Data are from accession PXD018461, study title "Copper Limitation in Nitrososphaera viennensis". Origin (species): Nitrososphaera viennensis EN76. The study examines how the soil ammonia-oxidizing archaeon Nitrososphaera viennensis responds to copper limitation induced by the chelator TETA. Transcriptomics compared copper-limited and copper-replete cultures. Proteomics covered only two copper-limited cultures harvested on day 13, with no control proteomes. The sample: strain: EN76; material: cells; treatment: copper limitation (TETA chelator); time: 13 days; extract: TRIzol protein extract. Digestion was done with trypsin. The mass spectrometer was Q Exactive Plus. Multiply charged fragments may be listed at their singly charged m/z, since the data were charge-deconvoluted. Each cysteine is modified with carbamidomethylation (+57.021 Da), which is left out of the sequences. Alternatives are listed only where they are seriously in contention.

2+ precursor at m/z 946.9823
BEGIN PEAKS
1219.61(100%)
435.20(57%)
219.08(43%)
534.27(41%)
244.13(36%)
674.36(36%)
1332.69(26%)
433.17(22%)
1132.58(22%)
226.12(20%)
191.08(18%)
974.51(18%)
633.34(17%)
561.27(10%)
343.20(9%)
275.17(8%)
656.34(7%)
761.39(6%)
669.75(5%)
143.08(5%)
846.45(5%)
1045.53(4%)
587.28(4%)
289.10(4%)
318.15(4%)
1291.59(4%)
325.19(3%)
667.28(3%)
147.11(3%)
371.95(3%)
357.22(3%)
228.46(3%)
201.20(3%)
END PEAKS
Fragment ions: 147.11 y1, 275.17 y2, 435.20 y3, 534.27 y4, 633.34 y5, 846.45 y7, 974.51 y9, 1045.53 y10, 1132.58 y11, 1219.61 y12, 1332.69 y13, 219.08 b2, 318.15 b3, 433.17 b4, 561.27 b5, 674.36 b6, 761.39 b7, 656.34 b6-H2O, 191.08 a2, 244.13 int DK, 289.10 int CQ, 343.20 int VDK
Likeliest peptide: SMVDKISSAGANVVVCQK
Match probability: 99%
Modifications: only the fixed ones
Precursor error: +0.3 ppm
Measured neutral mass: 1891.950 Da
Order not fixed by the main ion series: S1-M2, G10-A11, N12-V13